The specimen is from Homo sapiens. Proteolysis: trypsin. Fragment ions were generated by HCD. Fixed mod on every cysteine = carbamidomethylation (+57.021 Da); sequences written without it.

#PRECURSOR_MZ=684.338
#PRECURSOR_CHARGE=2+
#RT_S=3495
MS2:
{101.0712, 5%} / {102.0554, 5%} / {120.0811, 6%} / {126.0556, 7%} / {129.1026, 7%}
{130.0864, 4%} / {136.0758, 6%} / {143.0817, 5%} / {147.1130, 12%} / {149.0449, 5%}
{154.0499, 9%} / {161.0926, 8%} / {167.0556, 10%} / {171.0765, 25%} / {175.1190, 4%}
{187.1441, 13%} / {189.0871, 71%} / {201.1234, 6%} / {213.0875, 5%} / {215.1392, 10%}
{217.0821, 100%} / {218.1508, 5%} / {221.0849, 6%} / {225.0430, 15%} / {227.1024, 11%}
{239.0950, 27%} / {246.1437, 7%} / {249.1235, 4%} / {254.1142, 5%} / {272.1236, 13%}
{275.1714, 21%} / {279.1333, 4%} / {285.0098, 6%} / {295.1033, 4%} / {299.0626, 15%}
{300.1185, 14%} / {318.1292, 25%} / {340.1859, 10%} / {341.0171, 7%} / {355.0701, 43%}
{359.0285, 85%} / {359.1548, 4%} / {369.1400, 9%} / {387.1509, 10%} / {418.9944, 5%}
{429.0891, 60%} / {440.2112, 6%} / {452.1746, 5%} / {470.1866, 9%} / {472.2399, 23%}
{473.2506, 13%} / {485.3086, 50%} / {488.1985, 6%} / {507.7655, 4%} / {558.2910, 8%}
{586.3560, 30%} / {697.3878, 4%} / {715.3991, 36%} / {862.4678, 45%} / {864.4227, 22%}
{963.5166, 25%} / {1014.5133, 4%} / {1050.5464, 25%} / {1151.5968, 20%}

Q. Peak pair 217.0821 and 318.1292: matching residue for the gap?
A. The distance between the peaks is 101.0471, which fits the residue mass of threonine (T), 101.0477.

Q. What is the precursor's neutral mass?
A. With 1.00728 as the proton mass, (m/z − 1.00728) × 2 = 1366.661 Da.

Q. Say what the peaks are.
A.
147.1130	y1
218.1508	y2
275.1714	y3
485.3086	y5
586.3560	y6
715.3991	y7
862.4678	y8
963.5166	y9
1050.5464	y10
1151.5968	y11
217.0821	b2
318.1292	b3
129.1026	y1-H2O
130.0864	y1-NH3
201.1234	y2-NH3
697.3878	y7-H2O
300.1185	b3-H2O
387.1509	b4-H2O
488.1985	b5-H2O
189.0871	a2
249.1235	internal TF
102.0554	imm. E
120.0811	imm. F

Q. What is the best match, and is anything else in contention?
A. SETSTFETPLGAK [99%]

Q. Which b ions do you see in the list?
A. b2 and b3.

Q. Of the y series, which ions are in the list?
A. y1, y2, y3, y5, y6, y7, y8, y9, y10 and y11.